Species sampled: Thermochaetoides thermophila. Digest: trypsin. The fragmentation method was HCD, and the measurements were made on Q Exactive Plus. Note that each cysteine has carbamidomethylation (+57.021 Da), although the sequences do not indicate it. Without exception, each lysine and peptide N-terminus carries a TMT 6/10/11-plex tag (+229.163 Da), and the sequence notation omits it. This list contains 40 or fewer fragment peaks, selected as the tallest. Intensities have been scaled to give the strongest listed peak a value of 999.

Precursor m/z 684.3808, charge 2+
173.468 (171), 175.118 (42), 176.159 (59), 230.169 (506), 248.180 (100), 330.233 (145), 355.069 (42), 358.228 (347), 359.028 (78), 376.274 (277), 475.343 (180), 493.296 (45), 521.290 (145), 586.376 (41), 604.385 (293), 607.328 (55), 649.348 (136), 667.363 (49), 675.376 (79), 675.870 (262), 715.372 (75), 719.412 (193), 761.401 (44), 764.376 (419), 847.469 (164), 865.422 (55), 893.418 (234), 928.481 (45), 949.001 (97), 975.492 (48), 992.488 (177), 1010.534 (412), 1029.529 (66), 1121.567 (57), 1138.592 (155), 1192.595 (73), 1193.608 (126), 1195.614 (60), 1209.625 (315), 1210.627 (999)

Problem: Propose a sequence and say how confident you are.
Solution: QYQDEVK [firm, 99%]

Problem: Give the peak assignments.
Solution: y1 at 376.274, y2 at 475.343, y3 at 604.385, y4 at 719.412, y5 at 847.469, y6 at 1010.534, b1 at 358.228, b2 at 521.290, b3 at 649.348, b4 at 764.376, b5 at 893.418, b6 at 992.488, y3-H2O at 586.376, a1 at 330.233, a2 at 493.296, a5 at 865.422, precursor-H2O++ at 675.376, precursor-NH3++ at 675.870, whole tag at 230.169